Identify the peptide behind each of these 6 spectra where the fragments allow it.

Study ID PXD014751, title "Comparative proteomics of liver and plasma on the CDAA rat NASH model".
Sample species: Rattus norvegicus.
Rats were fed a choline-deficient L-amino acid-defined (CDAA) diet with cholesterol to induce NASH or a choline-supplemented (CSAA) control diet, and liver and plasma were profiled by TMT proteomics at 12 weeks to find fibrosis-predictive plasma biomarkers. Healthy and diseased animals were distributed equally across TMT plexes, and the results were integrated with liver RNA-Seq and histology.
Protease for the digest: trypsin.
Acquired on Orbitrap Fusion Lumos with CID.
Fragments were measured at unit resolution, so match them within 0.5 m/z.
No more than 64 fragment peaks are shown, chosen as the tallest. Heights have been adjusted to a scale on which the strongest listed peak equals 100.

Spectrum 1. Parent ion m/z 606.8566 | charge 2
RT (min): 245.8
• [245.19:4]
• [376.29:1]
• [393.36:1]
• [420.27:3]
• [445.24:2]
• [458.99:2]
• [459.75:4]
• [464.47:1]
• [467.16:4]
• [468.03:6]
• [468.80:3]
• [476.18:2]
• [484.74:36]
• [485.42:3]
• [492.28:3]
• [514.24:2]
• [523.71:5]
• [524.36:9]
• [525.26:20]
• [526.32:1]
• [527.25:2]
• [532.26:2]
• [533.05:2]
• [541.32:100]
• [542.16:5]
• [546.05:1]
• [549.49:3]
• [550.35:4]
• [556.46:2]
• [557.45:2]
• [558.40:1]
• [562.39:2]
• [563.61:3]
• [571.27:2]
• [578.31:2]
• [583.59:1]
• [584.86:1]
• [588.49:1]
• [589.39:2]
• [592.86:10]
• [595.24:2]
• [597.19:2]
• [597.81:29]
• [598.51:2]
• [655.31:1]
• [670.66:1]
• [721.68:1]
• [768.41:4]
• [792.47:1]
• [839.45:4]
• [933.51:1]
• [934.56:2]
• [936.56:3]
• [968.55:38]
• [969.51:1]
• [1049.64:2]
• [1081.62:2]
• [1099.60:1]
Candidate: [+229.1629]-YVYIAELL
Confidence in the match: 0.99
From protein: Serum paraoxonase/arylesterase 1 (Pon1, P55159)
Protein's organism: Rattus norvegicus
Stretches of unproven order: Y1-V2, Y3-I4
Interpreted peaks: y2 (245.19), b2 (492.28), b4 (768.41), b5 (839.45), b6 (968.55), p-H2O++ (597.81), b6 M+1 (969.51)

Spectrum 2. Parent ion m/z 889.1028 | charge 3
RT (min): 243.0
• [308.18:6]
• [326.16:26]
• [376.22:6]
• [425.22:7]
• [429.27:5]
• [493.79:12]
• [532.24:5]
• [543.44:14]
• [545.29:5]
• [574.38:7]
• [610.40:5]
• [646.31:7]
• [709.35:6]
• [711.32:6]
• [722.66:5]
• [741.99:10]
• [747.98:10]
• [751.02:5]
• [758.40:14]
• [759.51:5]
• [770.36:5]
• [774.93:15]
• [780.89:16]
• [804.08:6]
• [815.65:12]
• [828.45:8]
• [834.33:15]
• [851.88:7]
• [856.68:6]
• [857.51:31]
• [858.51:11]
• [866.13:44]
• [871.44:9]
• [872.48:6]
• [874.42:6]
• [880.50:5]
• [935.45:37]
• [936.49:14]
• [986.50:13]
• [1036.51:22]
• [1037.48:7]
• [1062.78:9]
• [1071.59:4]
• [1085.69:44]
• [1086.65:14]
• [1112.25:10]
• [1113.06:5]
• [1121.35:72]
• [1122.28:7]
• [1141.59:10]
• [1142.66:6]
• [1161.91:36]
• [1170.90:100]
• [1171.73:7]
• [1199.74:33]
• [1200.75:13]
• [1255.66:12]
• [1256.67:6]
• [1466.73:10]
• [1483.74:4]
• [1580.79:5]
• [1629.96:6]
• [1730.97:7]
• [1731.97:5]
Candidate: [+229.1629]-IDATQVEVNPFGETPEGQVVC[+57.0215]F
Confidence in the match: 0.90
From protein: Succinate--CoA ligase [GDP-forming] subunit beta, mitochondrial (Suclg2, A0A8I6AHY6)
Protein's organism: Rattus norvegicus
Stretches of unproven order: I1-Q5, P10-F11, P15-E16, G17-Q18, C21-F22
Interpreted peaks: y2 (326.16), y3 (425.22), y6 (709.35), y8 (935.45), y9 (1036.51), y13 (1466.73), y14 (1580.79), b5 (758.40), b6 (857.51), b6++ (429.27), b7 (986.50), b7++ (493.79), b8 (1085.69), b8++ (543.44), b9 (1199.74), b11++ (722.66), b12++ (751.02), b13 (1629.96), b13++ (815.65), b14 (1730.97), b14++ (866.13), b18++ (1071.59), b19++ (1121.35), b20++ (1170.90), y2-H2O (308.18), b12-NH3 (1483.74), b12-H2O++ (741.99), b18-H2O++ (1062.78), b19-H2O++ (1112.25), b20-H2O++ (1161.91), b5 M+1 (759.51), b6 M+1 (858.51), y8 M+1 (936.49), y9 M+1 (1037.48), b8 M+1 (1086.65), b9 M+1 (1200.75), b14 M+1 (1731.97)

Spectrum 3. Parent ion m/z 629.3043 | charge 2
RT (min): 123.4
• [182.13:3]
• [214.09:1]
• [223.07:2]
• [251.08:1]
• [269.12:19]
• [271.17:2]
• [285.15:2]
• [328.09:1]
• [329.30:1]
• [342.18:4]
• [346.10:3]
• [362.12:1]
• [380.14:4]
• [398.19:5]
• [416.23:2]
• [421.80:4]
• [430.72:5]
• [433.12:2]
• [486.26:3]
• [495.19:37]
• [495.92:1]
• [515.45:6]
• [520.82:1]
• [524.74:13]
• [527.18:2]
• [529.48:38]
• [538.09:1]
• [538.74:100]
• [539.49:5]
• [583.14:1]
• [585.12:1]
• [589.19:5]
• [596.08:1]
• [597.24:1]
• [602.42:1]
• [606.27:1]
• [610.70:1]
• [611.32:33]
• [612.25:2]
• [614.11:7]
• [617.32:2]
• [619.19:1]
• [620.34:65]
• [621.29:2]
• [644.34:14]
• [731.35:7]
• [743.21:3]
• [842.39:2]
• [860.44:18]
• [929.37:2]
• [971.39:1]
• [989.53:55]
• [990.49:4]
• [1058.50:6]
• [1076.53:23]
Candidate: [+229.1629]-VSVESEESY
Confidence in the match: 0.99
From protein: Sulfite oxidase, mitochondrial (Suox, Q07116)
Protein's organism: Rattus norvegicus
Stretches of unproven order: V1-V3
Interpreted peaks: y1 (182.13), y2 (269.12), y3 (398.19), y5 (614.11), y6 (743.21), b3 (515.45), b4 (644.34), b5 (731.35), b6 (860.44), b7 (989.53), b8 (1076.53), y3-H2O (380.14), b8-H2O (1058.50), p-H2O++ (620.34), b7 M+1 (990.49)

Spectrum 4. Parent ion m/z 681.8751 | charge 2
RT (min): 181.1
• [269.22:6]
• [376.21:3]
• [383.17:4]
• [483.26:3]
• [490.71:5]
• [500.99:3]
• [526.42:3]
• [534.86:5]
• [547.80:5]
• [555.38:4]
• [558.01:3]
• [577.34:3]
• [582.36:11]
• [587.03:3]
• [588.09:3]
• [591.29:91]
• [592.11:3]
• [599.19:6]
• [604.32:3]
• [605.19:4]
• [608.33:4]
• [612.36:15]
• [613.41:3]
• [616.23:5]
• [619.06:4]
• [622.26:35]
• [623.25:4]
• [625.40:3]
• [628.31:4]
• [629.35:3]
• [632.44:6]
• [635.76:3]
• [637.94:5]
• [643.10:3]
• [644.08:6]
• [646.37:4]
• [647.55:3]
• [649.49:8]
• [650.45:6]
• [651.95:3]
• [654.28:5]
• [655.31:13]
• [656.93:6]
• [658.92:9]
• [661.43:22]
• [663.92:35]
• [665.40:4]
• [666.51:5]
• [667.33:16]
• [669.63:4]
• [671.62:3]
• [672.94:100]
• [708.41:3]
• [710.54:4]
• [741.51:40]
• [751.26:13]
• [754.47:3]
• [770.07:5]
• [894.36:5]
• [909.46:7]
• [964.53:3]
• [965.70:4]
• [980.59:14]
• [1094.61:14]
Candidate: [+229.1629]-GLLVEPAANSY
Confidence in the match: 0.99
From protein: Protein-glutamine gamma-glutamyltransferase 2 (Tgm2, Q9WVJ6)
Protein's organism: Rattus norvegicus
Stretches of unproven order: G1-V4, P6-A7, S10-Y11
Interpreted peaks: y2 (269.22), y3 (383.17), y6 (622.26), y7 (751.26), b4 (612.36), b5 (741.51), b7 (909.46), b8 (980.59), b9 (1094.61), y6-H2O (604.32), y6-NH3 (605.19), p-H2O++ (672.94), b4 M+1 (613.41), y6 M+1 (623.25)

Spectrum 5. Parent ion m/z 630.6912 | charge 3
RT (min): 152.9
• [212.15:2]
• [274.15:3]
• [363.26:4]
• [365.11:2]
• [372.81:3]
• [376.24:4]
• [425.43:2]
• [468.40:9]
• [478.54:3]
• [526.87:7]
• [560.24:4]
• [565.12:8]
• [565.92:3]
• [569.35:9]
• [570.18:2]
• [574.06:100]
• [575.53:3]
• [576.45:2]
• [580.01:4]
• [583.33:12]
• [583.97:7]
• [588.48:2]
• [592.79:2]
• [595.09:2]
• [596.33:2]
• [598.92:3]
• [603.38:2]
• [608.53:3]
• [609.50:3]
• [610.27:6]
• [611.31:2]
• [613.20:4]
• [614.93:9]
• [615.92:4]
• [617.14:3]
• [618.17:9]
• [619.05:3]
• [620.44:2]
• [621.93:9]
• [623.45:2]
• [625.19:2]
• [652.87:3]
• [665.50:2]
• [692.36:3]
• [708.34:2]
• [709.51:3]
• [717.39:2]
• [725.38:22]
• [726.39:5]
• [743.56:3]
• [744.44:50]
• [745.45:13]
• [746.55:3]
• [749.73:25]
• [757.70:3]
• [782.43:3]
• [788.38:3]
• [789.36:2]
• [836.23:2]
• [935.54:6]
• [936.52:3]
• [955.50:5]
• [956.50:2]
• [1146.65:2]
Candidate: [+229.1629]-STAAALPNPIPNPEIR
Confidence in the match: 0.80
Interpreted peaks: y6 (725.38), y8 (935.54), y8++ (468.40), y10 (1146.65), y10++ (574.06), b4 (560.24), b6 (744.44), b8 (955.50), b9++ (526.87), b10++ (583.33), y6-NH3 (708.34), a5 (603.38), y10-H2O++ or y10-NH3++ (565.12), b6 M+1 (745.45), y8 M+1 (936.52), b8 M+1 (956.50)

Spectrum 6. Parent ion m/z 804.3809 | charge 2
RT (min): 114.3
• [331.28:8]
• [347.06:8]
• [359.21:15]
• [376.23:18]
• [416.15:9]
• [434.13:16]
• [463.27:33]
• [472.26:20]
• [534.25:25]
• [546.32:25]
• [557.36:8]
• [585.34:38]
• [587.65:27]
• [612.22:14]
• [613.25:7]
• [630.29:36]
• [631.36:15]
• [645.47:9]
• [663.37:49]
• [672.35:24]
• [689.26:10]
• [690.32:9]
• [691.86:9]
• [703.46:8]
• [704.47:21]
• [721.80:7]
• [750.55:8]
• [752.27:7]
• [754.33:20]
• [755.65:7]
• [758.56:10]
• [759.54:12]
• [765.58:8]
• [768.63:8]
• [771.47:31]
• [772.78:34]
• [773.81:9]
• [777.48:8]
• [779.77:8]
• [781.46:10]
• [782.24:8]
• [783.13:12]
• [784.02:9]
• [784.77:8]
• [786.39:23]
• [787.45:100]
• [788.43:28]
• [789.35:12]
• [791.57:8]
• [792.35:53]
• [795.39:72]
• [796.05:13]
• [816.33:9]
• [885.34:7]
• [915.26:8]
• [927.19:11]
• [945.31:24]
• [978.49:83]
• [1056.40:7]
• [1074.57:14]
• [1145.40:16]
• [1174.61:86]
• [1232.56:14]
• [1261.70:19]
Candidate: C[+57.0215]GESPVWEEASK[+229.1629]
Confidence in the match: 0.99
From protein: Regucalcin (Rgn, Q03336)
Protein's organism: Rattus norvegicus
Stretches of unproven order: C1-E3, P5-V6
Interpreted peaks: y1 (376.23), y2 (463.27), y3 (534.25), y4 (663.37), y5 (792.35), y6 (978.49), y8 (1174.61), y9 (1261.70), b3 (347.06), b4 (434.13), b6 (630.29), b7 (816.33), b8 (945.31), b10 (1145.40), b11 (1232.56), y1-NH3 (359.21), b4-H2O (416.15), b6-H2O (612.22), b9-H2O (1056.40), p-H2O++ (795.39)